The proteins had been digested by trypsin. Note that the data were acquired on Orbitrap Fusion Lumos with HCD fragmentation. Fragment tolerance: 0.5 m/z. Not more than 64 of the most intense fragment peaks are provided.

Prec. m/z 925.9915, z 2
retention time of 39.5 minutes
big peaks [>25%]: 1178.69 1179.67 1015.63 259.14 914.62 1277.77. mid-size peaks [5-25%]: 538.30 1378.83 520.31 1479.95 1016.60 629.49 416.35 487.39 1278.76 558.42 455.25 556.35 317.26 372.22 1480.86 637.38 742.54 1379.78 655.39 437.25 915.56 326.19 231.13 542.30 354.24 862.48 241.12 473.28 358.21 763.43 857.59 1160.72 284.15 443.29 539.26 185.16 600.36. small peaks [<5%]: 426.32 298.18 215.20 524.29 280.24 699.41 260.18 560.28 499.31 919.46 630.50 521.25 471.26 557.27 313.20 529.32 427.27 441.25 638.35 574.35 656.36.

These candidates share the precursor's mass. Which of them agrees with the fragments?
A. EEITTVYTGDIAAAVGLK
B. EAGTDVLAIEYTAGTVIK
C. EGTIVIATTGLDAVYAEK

Candidate A.

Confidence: 99%
Peaks accounted for: 317.26 -> y3, 416.35 -> y4, 487.39 -> y5, 558.42 -> y6, 629.49 -> y7, 742.54 -> y8, 857.59 -> y9, 914.62 -> y10, 1015.63 -> y11, 1178.69 -> y12, 1277.77 -> y13, 1378.83 -> y14, 1479.95 -> y15, 259.14 -> b2, 372.22 -> b3, 473.28 -> b4, 574.35 -> b5, 499.31 -> y11-H2O^2, 1160.72 -> y12-H2O, 241.12 -> b2-H2O, 354.24 -> b3-H2O, 455.25 -> b4-H2O, 556.35 -> b5-H2O, 655.39 -> b6-H2O, 919.46 -> b8-H2O, 231.13 -> a2, 630.50 -> y7 M+1, 915.56 -> y10 M+1, 1016.60 -> y11 M+1, 1179.67 -> y12 M+1, 1278.76 -> y13 M+1, 1379.78 -> y14 M+1, 1480.86 -> y15 M+1